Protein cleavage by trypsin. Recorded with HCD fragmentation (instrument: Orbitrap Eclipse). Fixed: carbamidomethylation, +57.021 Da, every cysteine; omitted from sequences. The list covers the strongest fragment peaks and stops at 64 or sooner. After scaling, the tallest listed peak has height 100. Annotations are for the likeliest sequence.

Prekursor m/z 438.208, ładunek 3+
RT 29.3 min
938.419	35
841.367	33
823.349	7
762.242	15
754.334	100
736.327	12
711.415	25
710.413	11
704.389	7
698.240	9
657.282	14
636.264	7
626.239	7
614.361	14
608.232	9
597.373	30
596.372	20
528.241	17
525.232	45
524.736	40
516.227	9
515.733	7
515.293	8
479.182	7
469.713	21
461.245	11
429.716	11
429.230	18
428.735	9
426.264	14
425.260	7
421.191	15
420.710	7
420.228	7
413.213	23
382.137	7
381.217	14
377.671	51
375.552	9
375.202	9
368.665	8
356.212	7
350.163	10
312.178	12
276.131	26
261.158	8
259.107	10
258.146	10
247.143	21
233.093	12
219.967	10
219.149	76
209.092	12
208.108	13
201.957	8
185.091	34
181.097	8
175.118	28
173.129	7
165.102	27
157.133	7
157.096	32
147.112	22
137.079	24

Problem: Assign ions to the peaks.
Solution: y_1 147.112 | y_3 413.213 | y_4 528.241 | y_5 657.282 | y_6 754.334 | y_6++ 377.671 | y_7 841.367 | y_7++ 421.191 | y_8 938.419 | y_8++ 469.713 | b_2 247.143 | b_3 375.202 | y_2-H2O 258.146 | y_6-H2O 736.327 | y_6-H2O++ 368.665 | y_7-H2O 823.349 | y_9-H2O++ 524.736 | y_9-NH3++ 525.232 | a_2 219.149 | int. PS-CO 157.096 | int. PS 185.091 | int. EDH 382.137 | int. PEDHE 608.232

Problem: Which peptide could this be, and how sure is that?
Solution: VFQPSPEDHEK (0.99)

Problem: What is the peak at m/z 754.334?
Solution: m/z 754.334, ion y_6, the last 6 residues (PEDHEK), charge 1+.

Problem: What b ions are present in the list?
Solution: b2 and b3.